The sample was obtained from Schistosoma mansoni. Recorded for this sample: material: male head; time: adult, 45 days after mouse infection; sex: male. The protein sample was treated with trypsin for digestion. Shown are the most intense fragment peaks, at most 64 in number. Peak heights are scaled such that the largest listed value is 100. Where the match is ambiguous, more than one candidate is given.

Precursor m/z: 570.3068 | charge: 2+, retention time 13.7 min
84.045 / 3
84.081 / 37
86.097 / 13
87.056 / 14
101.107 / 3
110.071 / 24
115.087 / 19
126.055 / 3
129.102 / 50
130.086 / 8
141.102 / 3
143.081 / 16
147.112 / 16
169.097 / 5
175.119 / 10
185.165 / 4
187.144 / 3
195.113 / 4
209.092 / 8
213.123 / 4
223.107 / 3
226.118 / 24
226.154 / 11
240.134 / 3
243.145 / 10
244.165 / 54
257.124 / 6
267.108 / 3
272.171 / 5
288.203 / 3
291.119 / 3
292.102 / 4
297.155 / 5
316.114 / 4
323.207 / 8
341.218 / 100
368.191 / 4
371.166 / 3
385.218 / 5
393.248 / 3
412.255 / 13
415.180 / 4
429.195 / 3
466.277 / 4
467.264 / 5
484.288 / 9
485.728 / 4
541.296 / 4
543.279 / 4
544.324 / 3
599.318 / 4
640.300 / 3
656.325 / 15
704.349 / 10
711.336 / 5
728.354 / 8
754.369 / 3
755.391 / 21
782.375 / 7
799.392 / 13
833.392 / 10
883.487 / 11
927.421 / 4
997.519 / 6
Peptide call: AANKVDEAPPK (prob. 0.99)
Chemical formula: C49H82N14O17
Monoisotopic mass: 1138.5982 Da
Precursor mass error: +0.7 ppm
Matched intensity: 75%
Bonds covered: 9 of 10
Labelled peaks: 147.112: y1 +K; 244.165: y2 +P; 341.218: y3 +P; 412.255: y4 +A; 541.296: y5 +E; 656.325: y6 +D; 755.391: y7 +V; 883.487: y8 +K; 997.519: y9 +N; 143.081: b2 +AA; 257.124: b3 +N; 385.218: b4 +K; 484.288: b5 +V; 599.318: b6 +D; 728.354: b7 +E; 799.392: b8 +A; 129.102: y1-H2O; 130.086: y1-NH3; 226.154: y2-H2O; 323.207: y3-H2O; 368.191: b4-NH3; 466.277: b5-H2O; 467.264: b5-NH3; 711.336: b7-NH3; 782.375: b8-NH3; 115.087: a2; 141.102: internal AP-CO; 169.097: internal AP; 195.113: internal PP; 243.145: internal NK; 316.114: internal DEA; 415.180: internal VDEA; 84.045: imm. E-H2O; 84.081: imm. K-NH3; 87.056: imm. N; 101.107: imm. K